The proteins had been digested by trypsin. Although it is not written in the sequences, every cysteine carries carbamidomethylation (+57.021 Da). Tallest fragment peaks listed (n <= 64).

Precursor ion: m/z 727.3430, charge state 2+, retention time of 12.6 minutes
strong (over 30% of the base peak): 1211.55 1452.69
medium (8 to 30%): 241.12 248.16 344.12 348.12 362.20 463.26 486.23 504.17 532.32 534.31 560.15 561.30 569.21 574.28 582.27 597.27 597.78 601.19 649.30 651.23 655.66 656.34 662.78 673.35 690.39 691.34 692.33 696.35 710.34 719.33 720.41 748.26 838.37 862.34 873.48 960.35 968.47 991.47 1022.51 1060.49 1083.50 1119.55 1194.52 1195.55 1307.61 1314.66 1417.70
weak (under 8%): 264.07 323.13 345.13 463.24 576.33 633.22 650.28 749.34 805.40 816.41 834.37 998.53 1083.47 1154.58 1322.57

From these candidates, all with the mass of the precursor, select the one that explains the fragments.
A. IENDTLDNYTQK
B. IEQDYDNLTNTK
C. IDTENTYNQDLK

The answer is B, IEQDYDNLTNTK.

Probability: 0.99
Matched peaks:
248.16: y2
362.20: y3
463.26: y4
486.23: b4
576.33: y5
597.27: y10-H2O++
673.35: y6-NH3
690.39: y6
805.40: y7
968.47: y8
1083.50: y9
1194.52: y10-NH3
1211.55: y10
1322.57: y11-H2O